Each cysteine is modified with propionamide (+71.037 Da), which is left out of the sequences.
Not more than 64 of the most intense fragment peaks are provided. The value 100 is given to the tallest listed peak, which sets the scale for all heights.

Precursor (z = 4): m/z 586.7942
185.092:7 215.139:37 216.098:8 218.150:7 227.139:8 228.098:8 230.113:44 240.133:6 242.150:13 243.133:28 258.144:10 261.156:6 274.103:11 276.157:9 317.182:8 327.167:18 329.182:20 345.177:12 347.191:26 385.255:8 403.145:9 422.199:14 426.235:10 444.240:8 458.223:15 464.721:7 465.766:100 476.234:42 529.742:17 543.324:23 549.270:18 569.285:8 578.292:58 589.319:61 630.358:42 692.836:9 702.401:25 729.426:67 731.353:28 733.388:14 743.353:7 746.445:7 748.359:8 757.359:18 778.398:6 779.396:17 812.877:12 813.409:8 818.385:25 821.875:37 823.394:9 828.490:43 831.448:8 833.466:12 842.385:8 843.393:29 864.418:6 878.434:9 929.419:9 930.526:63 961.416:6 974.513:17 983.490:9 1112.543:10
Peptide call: TGDEKPQKVEGTGGEELLEAEK
Confidence: 0.99
PTMs: none | Elemental formula: C98H162N26O40 | Calculated mass: 2343.1442 Da | Mass error: +1.5 ppm | Intensity explained: 28% | Bonds covered: 11 of 21 | Order taken from the database: G2-D3, K5-E10, G11-G14, E21-K22
Matched peaks: 276.157 y2 | 347.191 y3 | 476.234 y4 | 589.319 y5 | 702.401 y6 | 831.448 y7 | 748.359 y21^3 | 274.103 b3 | 403.145 b4 | 1112.543 b10 | 692.836 b14^2 | 757.359 b15^2 | 821.875 b16^2 | 878.434 b17^2 | 258.144 y2-18 | 329.182 y3-18 | 458.223 y4-18 | 812.877 b16-18^2 | 216.098 int GTG
Apparently also in the isolation window: ASSVVVSGTPIR, charge 2, m/z 586.83; its peaks: 345.177 b4 | 385.255 y3 | 543.324 y5 | 630.358 y6 | 729.426 y7 | 828.490 y8

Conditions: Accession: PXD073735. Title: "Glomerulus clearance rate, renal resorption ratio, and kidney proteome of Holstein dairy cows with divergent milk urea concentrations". This one is from Bos taurus. Experimental condition: strain: German Holstein; material: kidney cortex and medulla; medium: total mixed ration, 15% crude protein. The proteins were cleaved with trypsin. Instrument: Q Exactive HF.